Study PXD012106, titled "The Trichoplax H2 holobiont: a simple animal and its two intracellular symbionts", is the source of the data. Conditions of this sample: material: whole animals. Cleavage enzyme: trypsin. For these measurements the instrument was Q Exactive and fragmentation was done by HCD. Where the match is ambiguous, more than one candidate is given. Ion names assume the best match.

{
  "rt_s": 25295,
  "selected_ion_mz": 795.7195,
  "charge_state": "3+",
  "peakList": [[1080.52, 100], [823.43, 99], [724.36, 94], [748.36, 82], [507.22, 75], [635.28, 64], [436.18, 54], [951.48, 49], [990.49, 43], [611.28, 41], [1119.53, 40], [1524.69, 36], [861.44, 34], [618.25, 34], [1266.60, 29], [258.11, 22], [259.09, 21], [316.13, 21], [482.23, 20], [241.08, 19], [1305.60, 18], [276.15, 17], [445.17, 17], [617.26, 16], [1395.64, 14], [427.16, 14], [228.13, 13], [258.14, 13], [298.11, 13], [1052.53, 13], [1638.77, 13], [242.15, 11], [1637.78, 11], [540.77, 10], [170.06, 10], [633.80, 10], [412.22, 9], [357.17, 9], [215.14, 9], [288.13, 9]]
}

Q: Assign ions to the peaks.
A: 228.13 is internal-VQ | 241.08 is internal-EE-H2O | 242.15 is internal-LQ | 258.11 is internal-QE | 258.14 is y2-H2O | 259.09 is internal-EE | 276.15 is y2 | 288.13 is internal-EW-CO | 298.11 is internal-EW-H2O | 316.13 is internal-EW | 357.17 is internal-VQE | 412.22 is b7++ | 427.16 is internal-EWE-H2O | 436.18 is y3 | 445.17 is internal-EWE | 482.23 is b4 | 507.22 is y4 | 540.77 is b9++ | 611.28 is b5 | 617.26 is y5-H2O | 618.25 is y5-NH3 | 633.80 is b10++ | 635.28 is y5 | 724.36 is b6 | 748.36 is y6 | 823.43 is b7 | 861.44 is y7 | 951.48 is b8 | 990.49 is y8 | 1052.53 is a9 | 1080.52 is b9 | 1119.53 is y9 | 1266.60 is b10 | 1305.60 is y10 | 1395.64 is b11 | 1524.69 is b12 | 1637.78 is b13 | 1638.77 is b13 13C

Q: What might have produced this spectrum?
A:
1) [Gln->pyro-Glu]-QRVDEIVQEWEELLQAC[Carbamidomethyl]EK - 99%

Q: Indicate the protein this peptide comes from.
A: Spectrin beta chain (TRIADDRAFT_32414, B3SAT8, Trichoplax adhaerens), residues 1121 to 1139.